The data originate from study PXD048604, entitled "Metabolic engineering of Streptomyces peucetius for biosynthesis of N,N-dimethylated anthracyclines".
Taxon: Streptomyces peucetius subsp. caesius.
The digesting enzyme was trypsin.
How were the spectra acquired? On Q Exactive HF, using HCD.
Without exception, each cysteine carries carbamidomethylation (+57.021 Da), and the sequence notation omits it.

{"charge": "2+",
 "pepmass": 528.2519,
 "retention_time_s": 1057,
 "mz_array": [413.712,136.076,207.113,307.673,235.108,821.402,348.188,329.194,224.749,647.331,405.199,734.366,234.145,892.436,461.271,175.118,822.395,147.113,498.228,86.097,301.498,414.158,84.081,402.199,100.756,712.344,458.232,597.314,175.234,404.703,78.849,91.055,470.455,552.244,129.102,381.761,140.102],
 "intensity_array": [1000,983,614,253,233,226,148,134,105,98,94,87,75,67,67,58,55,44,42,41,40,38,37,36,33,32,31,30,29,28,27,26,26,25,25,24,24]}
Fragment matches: immonium Y (136.076), a2+ (207.113), b2+ (235.108), y8+ (821.402), y3+ (348.188), y6+ (647.331), y7+ (734.366), y2+ (234.145), y9+ (892.436), y4+ (461.271), y1+ (147.113), immonium L/I (86.097), immonium K-NH3 (84.081), y8-H2O++ (402.199), y1-H2O+ (129.102)
Peptide call: YASSGEINSK
Confidence: good, 90%
Modifications: none
Precursor mass error: -3.7 ppm
Share of listed intensity explained: 56%
Bonds covered: 8 of 9
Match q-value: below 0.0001
Observed mass: 1054.489 Da
Order taken from the database: G5-E6